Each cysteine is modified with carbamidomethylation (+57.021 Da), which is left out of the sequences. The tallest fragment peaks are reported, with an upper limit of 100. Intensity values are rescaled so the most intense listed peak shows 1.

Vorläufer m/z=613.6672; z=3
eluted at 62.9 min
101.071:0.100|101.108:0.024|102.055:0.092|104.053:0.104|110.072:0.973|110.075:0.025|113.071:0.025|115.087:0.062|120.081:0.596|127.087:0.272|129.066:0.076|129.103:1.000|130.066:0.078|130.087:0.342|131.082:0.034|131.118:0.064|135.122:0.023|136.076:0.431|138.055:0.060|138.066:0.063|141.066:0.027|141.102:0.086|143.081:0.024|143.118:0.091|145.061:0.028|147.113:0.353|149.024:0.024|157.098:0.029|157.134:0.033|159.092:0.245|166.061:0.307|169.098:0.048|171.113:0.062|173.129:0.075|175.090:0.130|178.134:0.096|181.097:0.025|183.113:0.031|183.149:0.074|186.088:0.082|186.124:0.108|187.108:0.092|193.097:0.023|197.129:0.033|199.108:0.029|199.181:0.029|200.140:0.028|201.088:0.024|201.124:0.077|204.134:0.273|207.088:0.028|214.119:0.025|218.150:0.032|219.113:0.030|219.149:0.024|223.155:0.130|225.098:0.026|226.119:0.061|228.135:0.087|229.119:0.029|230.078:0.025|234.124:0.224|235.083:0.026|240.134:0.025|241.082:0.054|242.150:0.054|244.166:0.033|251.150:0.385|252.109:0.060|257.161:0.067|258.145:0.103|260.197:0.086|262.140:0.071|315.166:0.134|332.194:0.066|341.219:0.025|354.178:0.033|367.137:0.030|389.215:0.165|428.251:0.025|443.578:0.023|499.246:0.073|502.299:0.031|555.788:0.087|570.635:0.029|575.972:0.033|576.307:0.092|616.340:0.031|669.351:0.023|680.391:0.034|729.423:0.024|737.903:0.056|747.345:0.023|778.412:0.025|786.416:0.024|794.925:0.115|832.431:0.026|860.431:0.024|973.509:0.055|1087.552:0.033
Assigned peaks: 147.113 is y1, 204.134 is y2, 332.194 is y3, 389.215 is y4, 502.299 is y5, 616.340 is y6, 729.423 is y7, 680.391 is y12^2, 737.903 is y13^2, 794.925 is y14^2, 575.972 is y15^3, 251.150 is b2, 499.246 is b8^2, 555.788 is b9^2, 669.351 is b11^2, 129.103 is y1-H2O, 130.087 is y1-NH3, 186.124 is y2-H2O, 187.108 is y2-NH3, 315.166 is y3-NH3, 786.416 is y14-NH3^2, 223.155 is a2, 341.219 is LIN internal, 367.137 is HND internal, 101.071 is immonium Q, 101.108 is immonium K, 110.072 is immonium H, 120.081 is immonium F
Rank 1: IHNDVDRFLINLGQGK, probability 99%
Molecular formula: C81H131N25O24; Monoisotopic mass: 1837.9799 Da; Mass error: -0.1 ppm; Explained intensity: 53%; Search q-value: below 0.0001; Taxon: Mus musculus; Residues the ladder does not order: V5-F8

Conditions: The material is from Mus musculus. Proteins were cut into peptides with trypsin. Fragmentation was carried out by HCD.